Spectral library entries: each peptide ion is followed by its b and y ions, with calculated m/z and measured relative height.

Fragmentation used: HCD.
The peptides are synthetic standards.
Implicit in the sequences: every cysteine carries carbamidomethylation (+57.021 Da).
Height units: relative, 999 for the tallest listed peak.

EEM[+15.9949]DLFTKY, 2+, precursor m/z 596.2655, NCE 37
182.081	382	y1
259.092	86	b2
310.176	999	y2
406.128	25	b3
411.224	407	y3
521.155	49	b4
558.292	345	y4
634.239	25	b5
671.376	99	y5
786.403	111	y6
933.439	49	y7

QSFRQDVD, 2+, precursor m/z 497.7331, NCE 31
134.045	812	y1
216.098	281	b2
233.113	375	y2
381.680	500	b6 2+
431.214	187	b7 2+
519.267	219	b4
632.300	187	y5
647.326	125	b5
762.353	999	b6
779.368	749	y6
861.421	125	b7
866.400	562	y7

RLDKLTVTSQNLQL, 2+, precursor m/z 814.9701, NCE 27
260.160	360	y2
270.192	40	b2
373.245	90	y3
385.219	190	b3
464.285	10	b8 2+
487.287	60	y4
513.314	100	b4
571.830	80	b10 2+
615.346	50	y5
626.398	200	b5
628.852	539	b11 2+
685.394	779	b12 2+
702.378	50	y6
727.446	170	b6
749.423	999	b13 2+
803.426	100	y7
826.515	400	b7
902.494	30	y8
927.562	190	b8
1003.542	20	y9
1014.594	90	b9
1116.626	20	y10
1142.653	210	b10
1244.721	40	y11
1256.696	200	b11
1359.748	10	y12
1369.780	470	b12

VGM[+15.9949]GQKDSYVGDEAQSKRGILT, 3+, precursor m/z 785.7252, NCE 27
120.066	123	y1
157.097	164	b2
233.150	301	y2
304.133	205	b3
361.154	55	b4
387.745	96	y7 2+
410.187	41	b8 2+
451.775	164	y8 2+
487.293	643	y9 2+
489.213	219	b5
491.719	219	b9 2+
541.253	205	b10 2+
551.814	999	y10 2+
559.356	219	y5
569.763	27	b11 2+
609.328	151	y11 2+
617.308	96	b6
627.277	438	b12 2+
637.839	424	y12 2+
687.451	110	y6
691.798	411	b13 2+
727.317	178	b14 2+
732.334	151	b7
768.904	123	y14 2+
774.483	780	y7
791.346	123	b15 2+
812.420	383	y15 2+
819.367	178	b8
834.862	41	b16 2+
869.934	534	y16 2+
902.542	479	y8
933.981	493	y17 2+
973.579	356	y9
976.960	68	b18 2+
982.430	534	b9
998.011	96	y18 2+
1026.521	452	y19 2+
1062.013	137	b20 2+
1081.498	301	b10
1100.039	41	y20 2+
1102.621	164	y10
1128.550	41	y21 2+
1138.520	96	b11
1217.648	68	y11
1253.547	205	b12
1274.670	370	y12
1373.738	82	y13
1382.589	68	b13
1453.626	68	b14